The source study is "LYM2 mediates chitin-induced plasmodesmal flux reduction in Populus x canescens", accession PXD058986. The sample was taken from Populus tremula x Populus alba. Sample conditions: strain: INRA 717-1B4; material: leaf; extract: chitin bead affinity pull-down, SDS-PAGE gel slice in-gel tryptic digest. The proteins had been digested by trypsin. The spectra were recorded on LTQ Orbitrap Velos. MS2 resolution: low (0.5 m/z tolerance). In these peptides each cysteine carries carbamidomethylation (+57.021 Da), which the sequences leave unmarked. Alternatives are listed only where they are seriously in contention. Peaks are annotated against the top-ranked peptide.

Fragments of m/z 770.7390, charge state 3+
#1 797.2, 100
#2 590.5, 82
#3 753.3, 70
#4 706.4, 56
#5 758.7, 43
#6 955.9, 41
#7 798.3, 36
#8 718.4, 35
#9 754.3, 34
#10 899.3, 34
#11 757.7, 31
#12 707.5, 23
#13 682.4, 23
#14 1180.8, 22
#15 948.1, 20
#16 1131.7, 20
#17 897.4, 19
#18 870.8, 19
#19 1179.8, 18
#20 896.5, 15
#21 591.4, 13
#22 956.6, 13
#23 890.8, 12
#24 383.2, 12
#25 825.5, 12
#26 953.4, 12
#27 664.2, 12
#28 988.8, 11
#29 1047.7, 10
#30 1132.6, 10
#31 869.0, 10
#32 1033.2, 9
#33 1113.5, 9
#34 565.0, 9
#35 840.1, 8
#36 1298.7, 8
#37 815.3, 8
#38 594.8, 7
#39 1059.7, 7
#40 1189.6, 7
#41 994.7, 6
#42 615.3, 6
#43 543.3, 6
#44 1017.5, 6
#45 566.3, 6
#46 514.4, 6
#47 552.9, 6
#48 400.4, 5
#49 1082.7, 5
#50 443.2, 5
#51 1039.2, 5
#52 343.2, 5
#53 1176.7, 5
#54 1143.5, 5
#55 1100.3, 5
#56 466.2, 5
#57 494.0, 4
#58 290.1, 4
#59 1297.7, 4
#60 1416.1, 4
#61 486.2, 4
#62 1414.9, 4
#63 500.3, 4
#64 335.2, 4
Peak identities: y3 (335.2) | b4-H2O (383.2) | b5 (514.4) | a6 (543.3) | b11^2 (566.3) | y10^2 (590.5) | y6 (682.4) | b7 (718.4) | b14^2 (757.7) | y14^2 or y7 (797.2) | y15^2 (870.8) | y8 (896.5) | y16^2 (899.3) | b17^2 (953.4) | y17^2 (955.9) | b18^2 (988.8) | b11-H2O (1113.5) | b11 (1131.7) | b11 M+1 (1132.6) | y10 (1179.8) | b13 (1414.9) | b13 M+1 (1416.1)
Likeliest peptide: LSSILGFGINEPWVDYLASTK (0.99)
Calculated mass: 2309.1943 Da | Mass error: +0.4 ppm | Bonds covered: 10 of 20 | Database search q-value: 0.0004 | Source protein: magnesium chelatase (D5086_0000090600, A0A4U5QIH9) | Precursor neutral mass: 2309.195 Da | Residues whose order the peaks leave open: L1-I4, G8-E11, P12-W13, Y16-L17, S19-K21